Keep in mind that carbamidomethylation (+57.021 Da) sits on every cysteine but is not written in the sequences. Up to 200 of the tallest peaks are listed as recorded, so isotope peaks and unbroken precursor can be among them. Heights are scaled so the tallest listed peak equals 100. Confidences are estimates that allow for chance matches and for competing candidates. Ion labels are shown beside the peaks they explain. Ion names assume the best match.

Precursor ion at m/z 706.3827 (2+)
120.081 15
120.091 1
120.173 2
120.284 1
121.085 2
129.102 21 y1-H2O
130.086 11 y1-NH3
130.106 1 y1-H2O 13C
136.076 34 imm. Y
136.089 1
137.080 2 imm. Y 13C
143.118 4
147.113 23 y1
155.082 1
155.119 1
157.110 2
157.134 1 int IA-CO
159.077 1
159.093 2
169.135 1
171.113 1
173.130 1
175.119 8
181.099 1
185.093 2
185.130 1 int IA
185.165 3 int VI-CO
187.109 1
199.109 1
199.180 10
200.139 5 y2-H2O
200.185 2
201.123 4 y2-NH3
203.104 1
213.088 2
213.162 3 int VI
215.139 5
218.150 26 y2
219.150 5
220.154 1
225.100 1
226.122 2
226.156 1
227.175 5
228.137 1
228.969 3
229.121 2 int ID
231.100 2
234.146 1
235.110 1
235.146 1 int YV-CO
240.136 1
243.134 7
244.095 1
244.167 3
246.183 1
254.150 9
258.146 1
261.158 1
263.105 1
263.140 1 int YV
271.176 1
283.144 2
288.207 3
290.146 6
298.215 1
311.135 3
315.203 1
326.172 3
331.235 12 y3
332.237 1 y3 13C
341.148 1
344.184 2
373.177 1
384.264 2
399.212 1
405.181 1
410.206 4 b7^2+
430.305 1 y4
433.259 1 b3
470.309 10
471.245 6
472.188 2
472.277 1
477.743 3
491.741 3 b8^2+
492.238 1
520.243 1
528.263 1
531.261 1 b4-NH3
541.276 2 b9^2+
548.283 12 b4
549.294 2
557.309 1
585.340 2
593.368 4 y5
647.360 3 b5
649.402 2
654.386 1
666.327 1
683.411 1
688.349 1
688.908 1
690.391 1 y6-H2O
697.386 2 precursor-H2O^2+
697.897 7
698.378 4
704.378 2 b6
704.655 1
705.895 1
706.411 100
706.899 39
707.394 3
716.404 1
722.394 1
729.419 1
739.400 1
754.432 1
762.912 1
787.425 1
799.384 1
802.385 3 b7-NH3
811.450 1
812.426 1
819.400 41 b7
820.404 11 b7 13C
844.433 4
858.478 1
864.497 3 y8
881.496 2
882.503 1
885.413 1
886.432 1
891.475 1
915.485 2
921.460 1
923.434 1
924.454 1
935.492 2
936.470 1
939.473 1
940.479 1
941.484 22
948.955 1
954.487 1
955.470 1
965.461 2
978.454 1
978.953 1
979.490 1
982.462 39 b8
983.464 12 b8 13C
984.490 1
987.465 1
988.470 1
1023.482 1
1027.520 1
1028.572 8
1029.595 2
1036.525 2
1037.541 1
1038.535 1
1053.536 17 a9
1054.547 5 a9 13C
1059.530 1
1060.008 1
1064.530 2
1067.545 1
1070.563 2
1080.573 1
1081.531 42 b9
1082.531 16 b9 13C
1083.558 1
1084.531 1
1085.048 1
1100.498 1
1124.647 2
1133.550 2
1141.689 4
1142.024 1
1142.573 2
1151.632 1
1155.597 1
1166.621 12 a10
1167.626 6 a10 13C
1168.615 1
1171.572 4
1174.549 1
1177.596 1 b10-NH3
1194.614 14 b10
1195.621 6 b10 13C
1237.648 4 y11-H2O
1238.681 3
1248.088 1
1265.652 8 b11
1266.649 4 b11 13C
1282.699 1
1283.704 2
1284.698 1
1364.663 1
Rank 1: RYIDVGDYVIAK (confidence 0.99)
Modified residues: none | Elemental formula: C65H102N16O19 | Monoisotopic mass: 1410.7507 Da | Backbone bonds with an ion: 9 of 11 | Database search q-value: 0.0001 | Observed mass: 1410.751 Da | Order not shown by the fragments: R1-I3

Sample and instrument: Digestion enzyme: trypsin. How were the spectra acquired? On Orbitrap Exploris 480, using HCD.